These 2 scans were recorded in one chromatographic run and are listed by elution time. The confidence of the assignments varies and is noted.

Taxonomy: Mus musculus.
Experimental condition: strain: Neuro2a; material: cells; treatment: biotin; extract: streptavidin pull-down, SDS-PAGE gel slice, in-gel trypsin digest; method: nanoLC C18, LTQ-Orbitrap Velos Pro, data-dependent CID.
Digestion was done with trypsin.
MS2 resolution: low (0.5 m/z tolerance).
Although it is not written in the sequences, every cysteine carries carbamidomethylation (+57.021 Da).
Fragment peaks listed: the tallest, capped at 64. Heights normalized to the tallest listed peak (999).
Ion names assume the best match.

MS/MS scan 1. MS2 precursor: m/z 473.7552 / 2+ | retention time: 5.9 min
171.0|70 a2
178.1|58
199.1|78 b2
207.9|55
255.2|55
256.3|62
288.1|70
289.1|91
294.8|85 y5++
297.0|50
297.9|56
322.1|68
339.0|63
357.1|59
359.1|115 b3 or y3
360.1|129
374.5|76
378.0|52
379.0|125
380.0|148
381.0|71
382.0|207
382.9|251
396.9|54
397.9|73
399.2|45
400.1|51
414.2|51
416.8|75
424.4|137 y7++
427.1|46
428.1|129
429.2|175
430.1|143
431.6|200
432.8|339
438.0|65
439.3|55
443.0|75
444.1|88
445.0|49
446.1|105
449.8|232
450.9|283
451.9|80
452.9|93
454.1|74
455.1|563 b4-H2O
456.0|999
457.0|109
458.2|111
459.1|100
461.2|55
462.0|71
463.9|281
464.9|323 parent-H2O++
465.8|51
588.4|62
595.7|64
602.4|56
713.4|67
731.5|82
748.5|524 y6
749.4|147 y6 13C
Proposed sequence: VVCNDIVK
Conf.: good
Runners-up: none close

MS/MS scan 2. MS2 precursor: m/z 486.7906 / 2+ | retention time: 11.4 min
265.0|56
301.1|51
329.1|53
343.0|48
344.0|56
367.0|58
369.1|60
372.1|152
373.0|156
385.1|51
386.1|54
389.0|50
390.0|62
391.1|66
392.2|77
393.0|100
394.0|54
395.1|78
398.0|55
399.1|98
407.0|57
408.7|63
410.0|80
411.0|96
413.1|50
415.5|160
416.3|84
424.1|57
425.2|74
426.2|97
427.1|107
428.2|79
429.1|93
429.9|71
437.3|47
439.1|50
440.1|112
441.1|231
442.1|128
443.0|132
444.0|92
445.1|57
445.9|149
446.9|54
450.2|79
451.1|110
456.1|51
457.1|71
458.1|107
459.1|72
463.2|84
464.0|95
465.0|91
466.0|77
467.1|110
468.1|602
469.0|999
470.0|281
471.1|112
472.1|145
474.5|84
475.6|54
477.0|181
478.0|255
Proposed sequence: unassigned